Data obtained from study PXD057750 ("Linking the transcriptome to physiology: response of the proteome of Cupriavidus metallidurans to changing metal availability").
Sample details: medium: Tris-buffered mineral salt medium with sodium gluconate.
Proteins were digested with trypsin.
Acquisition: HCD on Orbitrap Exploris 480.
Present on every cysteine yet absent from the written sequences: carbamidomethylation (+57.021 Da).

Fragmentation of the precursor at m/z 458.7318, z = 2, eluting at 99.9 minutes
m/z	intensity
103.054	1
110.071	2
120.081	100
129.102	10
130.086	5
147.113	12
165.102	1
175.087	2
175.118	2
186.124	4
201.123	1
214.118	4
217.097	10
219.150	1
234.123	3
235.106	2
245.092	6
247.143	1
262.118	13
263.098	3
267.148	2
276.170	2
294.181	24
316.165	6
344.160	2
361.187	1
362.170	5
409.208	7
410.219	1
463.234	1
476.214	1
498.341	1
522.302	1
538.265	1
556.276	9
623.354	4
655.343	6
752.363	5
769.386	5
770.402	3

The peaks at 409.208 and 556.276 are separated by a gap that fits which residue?
Taking the difference yields 147.068, in agreement with phenylalanine (F), residue mass 147.068.

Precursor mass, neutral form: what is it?
First m/z − 1.00728, then × 2: 915.449 Da.

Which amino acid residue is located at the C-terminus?
Lysine [K].

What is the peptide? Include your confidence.
* FNVFDFK | 0.99

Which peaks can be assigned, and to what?
120.081: F immonium, 129.102: y1-H2O, 130.086: y1-NH3, 147.113: y1, 186.124: internal NV-CO, 214.118: internal NV, 219.150: internal VF-CO, 234.123: a2, 245.092: b2-NH3, 247.143: internal VF, 262.118: b2, 276.170: y2-H2O, 294.181: y2, 344.160: b3-NH3, 361.187: b3, 362.170: internal VFD, 409.208: y3, 476.214: internal NVFD, 538.265: y4-H2O, 556.276: y4, 655.343: y5, 752.363: y6-NH3, 769.386: y6

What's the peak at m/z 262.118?
The signal at m/z 262.118 corresponds to b2, namely the first 2 residues (FN), charge 1+.

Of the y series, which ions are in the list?
y1, y2, y3, y4, y5 and y6.